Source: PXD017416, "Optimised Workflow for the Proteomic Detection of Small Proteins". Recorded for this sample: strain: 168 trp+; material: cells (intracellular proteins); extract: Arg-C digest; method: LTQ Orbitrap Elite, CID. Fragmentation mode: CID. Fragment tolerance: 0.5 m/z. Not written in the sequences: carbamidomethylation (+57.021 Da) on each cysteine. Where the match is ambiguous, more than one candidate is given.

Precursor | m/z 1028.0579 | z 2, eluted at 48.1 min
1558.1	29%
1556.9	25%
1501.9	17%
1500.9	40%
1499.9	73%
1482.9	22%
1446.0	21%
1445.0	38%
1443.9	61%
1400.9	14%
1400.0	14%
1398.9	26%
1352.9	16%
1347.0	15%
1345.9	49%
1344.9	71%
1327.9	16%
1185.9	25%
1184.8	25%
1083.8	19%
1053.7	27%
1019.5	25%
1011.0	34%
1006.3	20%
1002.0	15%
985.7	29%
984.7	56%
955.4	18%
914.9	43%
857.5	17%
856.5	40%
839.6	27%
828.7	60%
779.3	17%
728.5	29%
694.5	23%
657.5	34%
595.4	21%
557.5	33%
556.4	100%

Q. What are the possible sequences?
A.
  NIGDVIVCTVKQATPGGVVK, 99%

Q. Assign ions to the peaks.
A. y6 556.4, y6 iso1 557.5, b6-NH3 595.4, y7 657.5, b7-NH3 694.5, y8 728.5, y15^2+ 779.3, y16^2+ 828.7, y9-NH3 839.6, y9 856.5, y9 iso1 857.5, y18^2+ 914.9, y10 984.7, y10 iso1 985.7, b10-H2O 1053.7, y11 1083.8, y12 1184.8, b12 1327.9, y13 1344.9, y13 iso1 1345.9, b13 1398.9, b13 iso1 1400.0, y14 1443.9, y14 iso1 1445.0, b14-NH3 1482.9, b14 1499.9, b14 iso1 1500.9, y15 1556.9, y15 iso1 1558.1

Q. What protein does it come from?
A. Large ribosomal subunit protein uL14 (rplN, P12875), residues 34 to 53.

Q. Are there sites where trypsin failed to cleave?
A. 1 in total, after K11.